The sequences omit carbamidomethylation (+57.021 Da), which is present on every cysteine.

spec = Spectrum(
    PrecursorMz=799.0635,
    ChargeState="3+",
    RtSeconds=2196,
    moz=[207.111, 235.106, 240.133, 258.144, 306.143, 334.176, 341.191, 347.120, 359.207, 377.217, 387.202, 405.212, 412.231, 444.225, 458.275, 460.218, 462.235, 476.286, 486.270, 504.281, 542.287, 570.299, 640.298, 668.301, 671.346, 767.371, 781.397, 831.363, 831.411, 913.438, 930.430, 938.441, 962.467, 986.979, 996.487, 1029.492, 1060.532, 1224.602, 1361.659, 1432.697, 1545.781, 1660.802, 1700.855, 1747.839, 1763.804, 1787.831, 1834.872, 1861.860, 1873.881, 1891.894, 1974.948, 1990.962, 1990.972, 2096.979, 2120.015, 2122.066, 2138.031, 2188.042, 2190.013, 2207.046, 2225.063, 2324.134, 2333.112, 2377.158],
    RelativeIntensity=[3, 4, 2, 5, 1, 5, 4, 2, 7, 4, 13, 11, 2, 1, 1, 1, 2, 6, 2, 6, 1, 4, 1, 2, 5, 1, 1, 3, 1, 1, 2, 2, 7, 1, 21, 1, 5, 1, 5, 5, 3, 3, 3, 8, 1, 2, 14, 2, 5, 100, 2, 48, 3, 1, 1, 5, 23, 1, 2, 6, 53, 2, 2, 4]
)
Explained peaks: 341.191 = y(3) +HGK, 412.231 = y(4) +A, 570.299 = y(6) +GT, 671.346 = y(7) +T, 962.467 = y(9) +YQ, 1224.602 = y(11) +YV, 1361.659 = y(12) +H, 1432.697 = y(13) +A, 1545.781 = y(14) +I, 1660.802 = y(15) +D, 1747.839 = y(16) +S, 1834.872 = y(17) +S, 1891.894 = y(18) +G, 1990.962 = y(19) +V, 2138.031 = y(20) +F, 2225.063 = y(21) +S, 2324.134 = y(22) +V, 258.144 = b(3) +AVS, 405.212 = b(4) +F, 504.281 = b(5) +V, 913.438 = b(17)(2+), 781.397 = y(8)-H2O, 1873.881 = y(18)-H2O, 986.979 = y(19)-H2O(2+), 2120.015 = y(20)-H2O, 2207.046 = y(21)-H2O, 240.133 = b(3)-H2O, 387.202 = b(4)-H2O, 486.270 = b(5)-H2O, 377.217 = a(4), 476.286 = a(5), 207.111 = int. SF-CO, 235.106 = int. SF, 334.176 = int. VSF, 347.120 = int. GSSD
Assignment: AVSFVGSSDIAHYVYQTGTAHGK
Confidence in the match: 99%
Modifications: none
Chemical formula: C107H159N29O34
Calculated monoisotopic mass: 2394.1604 Da
Error: +3.4 ppm
Matched intensity: 82%
Bond coverage: 17 of 22
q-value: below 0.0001
Order not fixed by the main ion series: Y13-V14, Y15-Q16, G18-T19, H21-K23

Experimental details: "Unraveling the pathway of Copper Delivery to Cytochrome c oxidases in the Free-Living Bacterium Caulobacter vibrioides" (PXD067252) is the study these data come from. Sample source (organism): Caulobacter vibrioides NA1000. Experimental condition: strain: NA1000; material: whole cells. Digested with trypsin. Spectrometer: timsTOF Pro.